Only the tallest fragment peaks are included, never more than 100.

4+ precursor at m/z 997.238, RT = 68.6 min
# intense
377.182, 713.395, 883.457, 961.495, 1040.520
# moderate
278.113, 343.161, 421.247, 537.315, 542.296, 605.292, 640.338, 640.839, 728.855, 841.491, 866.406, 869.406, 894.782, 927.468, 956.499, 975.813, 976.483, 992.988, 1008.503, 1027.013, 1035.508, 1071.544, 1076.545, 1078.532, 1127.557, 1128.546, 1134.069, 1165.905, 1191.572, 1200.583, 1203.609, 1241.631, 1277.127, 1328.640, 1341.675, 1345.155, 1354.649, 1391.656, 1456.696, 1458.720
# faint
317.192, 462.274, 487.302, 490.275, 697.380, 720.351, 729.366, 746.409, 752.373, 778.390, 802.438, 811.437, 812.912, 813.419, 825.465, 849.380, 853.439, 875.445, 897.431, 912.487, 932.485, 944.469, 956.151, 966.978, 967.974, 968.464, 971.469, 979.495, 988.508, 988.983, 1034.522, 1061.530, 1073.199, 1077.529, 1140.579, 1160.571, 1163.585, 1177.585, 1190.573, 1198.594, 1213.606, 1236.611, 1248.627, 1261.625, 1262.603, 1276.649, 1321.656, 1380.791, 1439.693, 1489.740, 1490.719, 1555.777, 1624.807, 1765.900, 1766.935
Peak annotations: 317.192 (y3 +AAR) | 487.302 (y5 +AV) | 713.395 (y7 +PE) | 841.491 (y8 +K) | 421.247 (y8^2+) | 956.499 (y9 +D) | 1071.544 (y10 +D) | 1200.583 (y11 +E) | 1328.640 (y12 +Q) | 1456.696 (y13 +Q) | 728.855 (y13^2+) | 1555.777 (y14 +V) | 778.390 (y14^2+) | 1765.900 (y16 +PL) | 883.457 (y16^2+) | 976.483 (y18^2+ +GE) | 1027.013 (y19^2+ +T) | 1076.545 (y20^2+ +V) | 1134.069 (y21^2+ +D) | 1191.572 (y22^2+ +D) | 1276.649 (y24^2+ +GI) | 1345.155 (y25^2+ +H) | 975.813 (y27^3+ +HV) | 1040.520 (y29^3+ +PP) | 1078.532 (y30^3+ +N) | 1127.557 (y31^3+ +F) | 1165.905 (y32^3+ +D) | 1203.609 (y33^3+ +L) | 377.182 (b3 +VYN) | 490.275 (b4 +L) | 605.292 (b5 +D) | 752.373 (b6 +F) | 866.406 (b7 +N) | 1490.719 (b13) | 966.978 (b17^2+) | 1190.573 (b32^3+) | 1439.693 (y13-NH3) | 720.351 (y13-NH3^2+) | 967.974 (y18-NH3^2+) | 849.380 (b7-NH3) | 1008.503 (b18-H2O^2+) | 462.274 (a4) | 278.113 (int(YN)) | 343.161 (int(NLD))
Peptide matches:
1. VYNLDFNPPHVHGIDDVTGEPLVQQEDDKPEAVAAR at M+1 90%
Calculated monoisotopic mass: 3983.9290 Da; Protein match: Adenylate kinase 4, mitochondrial (AK4, P27144); Organism: Homo sapiens; Neutral mass: 3984.923 Da (M+1 peak)

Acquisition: In terms of species, the sample is from Homo sapiens. Sample details: material: lung tissue; clinical group: lung adenocarcinoma tumor; method: nanoLC-MS/MS, Q Exactive Plus, data-dependent, label-free. Protease used: trypsin. Fragmentation: HCD.